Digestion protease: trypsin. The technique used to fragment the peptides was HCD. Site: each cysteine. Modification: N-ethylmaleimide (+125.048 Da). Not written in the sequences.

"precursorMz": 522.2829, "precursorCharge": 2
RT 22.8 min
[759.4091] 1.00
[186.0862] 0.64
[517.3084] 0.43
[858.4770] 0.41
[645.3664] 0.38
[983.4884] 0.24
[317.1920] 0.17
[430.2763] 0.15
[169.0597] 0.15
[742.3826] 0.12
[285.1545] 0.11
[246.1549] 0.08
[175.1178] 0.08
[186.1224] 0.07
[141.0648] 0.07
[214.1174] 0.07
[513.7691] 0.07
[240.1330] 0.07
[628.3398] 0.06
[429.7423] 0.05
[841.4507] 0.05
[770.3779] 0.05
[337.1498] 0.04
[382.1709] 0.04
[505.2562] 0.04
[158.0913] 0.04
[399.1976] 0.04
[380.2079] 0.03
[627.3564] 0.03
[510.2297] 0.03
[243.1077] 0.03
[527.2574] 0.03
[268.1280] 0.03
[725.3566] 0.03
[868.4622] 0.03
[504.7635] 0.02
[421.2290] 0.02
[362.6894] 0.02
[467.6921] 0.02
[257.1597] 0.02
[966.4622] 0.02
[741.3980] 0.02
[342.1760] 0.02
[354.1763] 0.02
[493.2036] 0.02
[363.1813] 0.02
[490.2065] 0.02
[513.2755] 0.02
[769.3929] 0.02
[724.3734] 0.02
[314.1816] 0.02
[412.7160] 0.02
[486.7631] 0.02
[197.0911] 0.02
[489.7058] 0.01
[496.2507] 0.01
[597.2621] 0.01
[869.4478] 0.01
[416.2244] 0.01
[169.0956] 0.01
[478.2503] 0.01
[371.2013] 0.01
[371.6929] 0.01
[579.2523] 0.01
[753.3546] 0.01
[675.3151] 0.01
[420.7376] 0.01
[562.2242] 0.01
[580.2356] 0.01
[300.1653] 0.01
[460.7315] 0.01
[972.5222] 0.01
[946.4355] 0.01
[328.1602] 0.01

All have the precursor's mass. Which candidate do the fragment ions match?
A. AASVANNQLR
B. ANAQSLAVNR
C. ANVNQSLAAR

Candidate C: ANVNQSLAAR.

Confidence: very strong
Peak identities: 158.0913 a2, 169.0597 b2-NH3, 175.1178 y1, 186.0862 b2, 186.1224 internal NV-CO, 214.1174 internal NV, 243.1077 internal NQ, 246.1549 y2, 257.1597 a3, 268.1280 b3-NH3, 285.1545 b3, 300.1653 y3-NH3, 314.1816 y6-H2O²⁺, 317.1920 y3, 328.1602 internal NVN, 342.1760 internal VNQ, 371.2013 y7-H2O²⁺, 371.6929 y7-NH3²⁺, 380.2079 y7²⁺, 382.1709 b4-NH3, 399.1976 b4, 420.7376 y8-H2O²⁺, 421.2290 y8-NH3²⁺, 429.7423 y8²⁺, 430.2763 y4, 478.2503 y9-NH3²⁺, 486.7631 y9²⁺, 510.2297 b5-NH3, 513.2755 precursor-H2O²⁺, 513.7691 precursor-NH3²⁺, 517.3084 y5, 527.2574 b5, 597.2621 b6-NH3, 627.3564 y6-H2O, 628.3398 y6-NH3, 645.3664 y6, 741.3980 y7-H2O, 742.3826 y7-NH3, 759.4091 y7, 841.4507 y8-NH3, 858.4770 y8, 869.4478 b9, 972.5222 y9